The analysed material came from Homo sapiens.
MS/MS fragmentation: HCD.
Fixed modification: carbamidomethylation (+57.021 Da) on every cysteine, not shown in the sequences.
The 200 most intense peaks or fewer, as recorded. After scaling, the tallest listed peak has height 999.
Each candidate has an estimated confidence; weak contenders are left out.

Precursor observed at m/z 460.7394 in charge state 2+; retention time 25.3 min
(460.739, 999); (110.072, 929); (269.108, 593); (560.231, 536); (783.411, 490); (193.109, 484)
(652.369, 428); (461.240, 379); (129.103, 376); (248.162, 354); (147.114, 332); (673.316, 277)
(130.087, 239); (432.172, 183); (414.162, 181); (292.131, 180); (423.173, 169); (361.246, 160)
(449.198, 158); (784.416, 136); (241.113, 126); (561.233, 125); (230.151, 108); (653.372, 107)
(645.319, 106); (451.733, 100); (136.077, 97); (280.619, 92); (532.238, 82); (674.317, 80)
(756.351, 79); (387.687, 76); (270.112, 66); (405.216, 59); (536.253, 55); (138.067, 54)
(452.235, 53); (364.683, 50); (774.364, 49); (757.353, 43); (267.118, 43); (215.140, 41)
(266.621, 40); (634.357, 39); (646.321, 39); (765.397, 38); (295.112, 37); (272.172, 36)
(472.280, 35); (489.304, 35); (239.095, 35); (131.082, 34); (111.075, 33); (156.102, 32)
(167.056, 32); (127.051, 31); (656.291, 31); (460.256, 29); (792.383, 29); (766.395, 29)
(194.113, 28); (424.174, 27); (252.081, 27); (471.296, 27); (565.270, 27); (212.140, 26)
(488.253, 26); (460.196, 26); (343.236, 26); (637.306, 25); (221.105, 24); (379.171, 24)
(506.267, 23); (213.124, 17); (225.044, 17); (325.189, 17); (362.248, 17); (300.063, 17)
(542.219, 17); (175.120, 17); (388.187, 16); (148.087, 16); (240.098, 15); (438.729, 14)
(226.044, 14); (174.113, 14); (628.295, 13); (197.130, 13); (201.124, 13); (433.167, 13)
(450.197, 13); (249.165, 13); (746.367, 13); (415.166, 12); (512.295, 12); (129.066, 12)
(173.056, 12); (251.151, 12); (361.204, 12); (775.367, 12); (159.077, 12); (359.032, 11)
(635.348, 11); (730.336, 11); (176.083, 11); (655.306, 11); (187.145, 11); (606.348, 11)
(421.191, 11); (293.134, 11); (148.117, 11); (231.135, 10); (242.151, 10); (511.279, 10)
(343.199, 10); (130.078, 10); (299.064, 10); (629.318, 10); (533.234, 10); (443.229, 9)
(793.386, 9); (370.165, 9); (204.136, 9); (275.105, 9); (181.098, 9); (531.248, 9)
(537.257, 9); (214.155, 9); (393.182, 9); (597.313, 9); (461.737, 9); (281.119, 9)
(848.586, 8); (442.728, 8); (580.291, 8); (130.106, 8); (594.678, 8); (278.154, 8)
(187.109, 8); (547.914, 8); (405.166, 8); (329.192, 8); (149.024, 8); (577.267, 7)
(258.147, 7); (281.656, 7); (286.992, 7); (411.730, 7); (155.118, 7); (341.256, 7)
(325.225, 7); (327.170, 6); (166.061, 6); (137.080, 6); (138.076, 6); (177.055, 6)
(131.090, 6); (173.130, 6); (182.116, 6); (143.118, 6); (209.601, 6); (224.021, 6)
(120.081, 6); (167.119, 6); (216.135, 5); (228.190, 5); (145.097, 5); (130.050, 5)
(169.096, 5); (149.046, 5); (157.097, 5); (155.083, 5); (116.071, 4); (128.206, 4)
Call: HMYQLTK
Posterior probability: 0.99
PTMs: none
Formula: C41H65N11O11S
Theoretical neutral mass: 919.4586 Da
Error: +6.2 ppm
Cleavages seen: 6 of 6
Protein: E3 ubiquitin-protein ligase CBL-C (CBLC, Q9ULV8)
Protein positions: 147-153
Protein's organism: Homo sapiens
Order not shown by the fragments: none
What each peak is:
imm. H	110.07
imm. H+i	111.08
y1-H2O	129.10
y1-NH3	130.09
y1-NH3+i	131.09
imm. Y	136.08
imm. Y+i	137.08
y1	147.11
y1+i	148.12
internal LT-CO	187.15
internal LT-H2O	197.13
internal QL-CO	214.16
internal LT	215.14
y2-H2O	230.15
y2-NH3	231.14
a2	241.11
internal QL	242.15
y2	248.16
y2+i	249.17
internal MY-CO	267.12
b2	269.11
b2+i	270.11
b4^2	280.62
b4^2+i	281.12
internal YQ	292.13
internal YQ+i	293.13
internal MY	295.11
internal QLT-H2O	325.19
internal QLT	343.20
y3-H2O	343.24
y3	361.25
y3+i	362.25
b6-NH3^2	379.17
b6^2	387.69
b6^2+i	388.19
internal YQL	405.22
b3-H2O	414.16
b3-H2O+i	415.17
internal MYQ	423.17
internal MYQ+i	424.17
b3	432.17
prec-H2O^2	451.73
prec-H2O^2+i	452.24
prec^2	460.74
prec^2+i	461.24
y4-H2O	471.30
y4-NH3	472.28
y4	489.30
internal YQLT	506.27
a4	532.24
internal MYQL	536.25
internal MYQL+i	537.26
b4-H2O	542.22
b4	560.23
b4+i	561.23
y5-H2O	634.36
y5-NH3	635.35
a5	645.32
a5+i	646.32
y5	652.37
y5+i	653.37
b5-H2O	655.31
b5-NH3	656.29
b5	673.32
b5+i	674.32
a6	746.37
b6-H2O	756.35
b6-H2O+i	757.35
y6-H2O	765.40
y6-H2O+i	766.40
b6	774.36
b6+i	775.37
y6	783.41
y6+i	784.42